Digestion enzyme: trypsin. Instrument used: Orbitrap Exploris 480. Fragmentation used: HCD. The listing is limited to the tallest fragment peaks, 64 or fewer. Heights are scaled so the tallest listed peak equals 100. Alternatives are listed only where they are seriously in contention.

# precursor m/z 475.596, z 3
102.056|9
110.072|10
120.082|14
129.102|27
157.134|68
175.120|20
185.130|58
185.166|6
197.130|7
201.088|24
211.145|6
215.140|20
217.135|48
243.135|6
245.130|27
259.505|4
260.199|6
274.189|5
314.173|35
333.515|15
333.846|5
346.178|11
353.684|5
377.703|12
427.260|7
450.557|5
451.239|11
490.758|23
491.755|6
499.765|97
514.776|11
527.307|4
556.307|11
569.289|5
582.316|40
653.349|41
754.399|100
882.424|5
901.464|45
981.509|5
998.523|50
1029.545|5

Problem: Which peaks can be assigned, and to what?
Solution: 175.12 is y1 | 274.19 is y2 | 582.32 is y5 | 653.35 is y6 | 754.40 is y7 | 377.70 is y7²⁺ | 901.46 is y8 | 451.24 is y8²⁺ | 998.52 is y9 | 499.77 is y9²⁺ | 556.31 is y10²⁺ | 185.13 is b2 | 314.17 is b3 | 427.26 is b4 | 490.76 is y9-H2O²⁺ | 157.13 is a2 | 201.09 is internal AE | 211.15 is internal LP | 215.14 is internal EL-CO | 217.14 is internal PF-CO | 243.14 is internal EL | 245.13 is internal PF | 346.18 is internal PFT | 102.06 is immonium E | 110.07 is immonium H | 120.08 is immonium F

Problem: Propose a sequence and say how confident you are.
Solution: LAELPFTAGNHVR
ID confidence: 0.99

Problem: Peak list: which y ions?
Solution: y1, y2, y5, y6, y7, y8, y9 and y10.